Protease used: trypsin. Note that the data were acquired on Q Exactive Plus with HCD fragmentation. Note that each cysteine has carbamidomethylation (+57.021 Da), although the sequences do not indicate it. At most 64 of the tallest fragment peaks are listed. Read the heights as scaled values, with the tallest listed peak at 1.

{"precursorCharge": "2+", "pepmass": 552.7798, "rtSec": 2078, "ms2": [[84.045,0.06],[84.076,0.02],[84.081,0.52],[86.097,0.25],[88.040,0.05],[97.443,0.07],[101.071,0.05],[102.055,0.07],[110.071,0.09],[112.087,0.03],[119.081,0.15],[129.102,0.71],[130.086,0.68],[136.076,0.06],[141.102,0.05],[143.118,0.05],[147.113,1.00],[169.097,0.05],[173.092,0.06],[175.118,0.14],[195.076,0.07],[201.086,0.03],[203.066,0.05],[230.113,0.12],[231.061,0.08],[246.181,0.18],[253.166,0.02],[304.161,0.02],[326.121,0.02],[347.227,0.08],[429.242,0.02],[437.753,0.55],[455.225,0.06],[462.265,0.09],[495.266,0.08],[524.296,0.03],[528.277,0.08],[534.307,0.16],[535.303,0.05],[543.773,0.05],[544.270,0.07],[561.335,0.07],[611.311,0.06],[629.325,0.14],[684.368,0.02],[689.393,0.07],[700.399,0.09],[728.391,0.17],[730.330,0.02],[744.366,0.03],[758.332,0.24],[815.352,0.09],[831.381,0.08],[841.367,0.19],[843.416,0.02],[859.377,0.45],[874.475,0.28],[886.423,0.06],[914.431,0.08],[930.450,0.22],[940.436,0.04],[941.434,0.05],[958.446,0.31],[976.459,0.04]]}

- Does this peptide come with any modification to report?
  The answer is no.

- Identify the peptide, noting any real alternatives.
  DDLREETVK, 0.98

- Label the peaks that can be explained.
  y1 +K at 147.113, y2 +V at 246.181, y3 +T at 347.227, y7++ at 437.753, y8++ +D at 495.266, b2 +DD at 231.061, b6 at 758.332, b7 +T at 859.377, b8 +V at 958.446, y1-H2O at 129.102, y1-NH3 at 130.086, y7-NH3++ at 429.242, b7-H2O at 841.367, b8-H2O at 940.436, a1 at 88.040, a2 at 203.066, a6 at 730.330, a7 at 831.381, a8 at 930.450, p-H2O++ at 543.773, p-NH3++ at 544.270, internal LREE at 528.277, E-H2O immonium at 84.045, K-NH3 immonium at 84.081, L/I immonium at 86.097, E immonium at 102.055, R-NH3 immonium at 112.087, b8-H2O iso1 at 941.434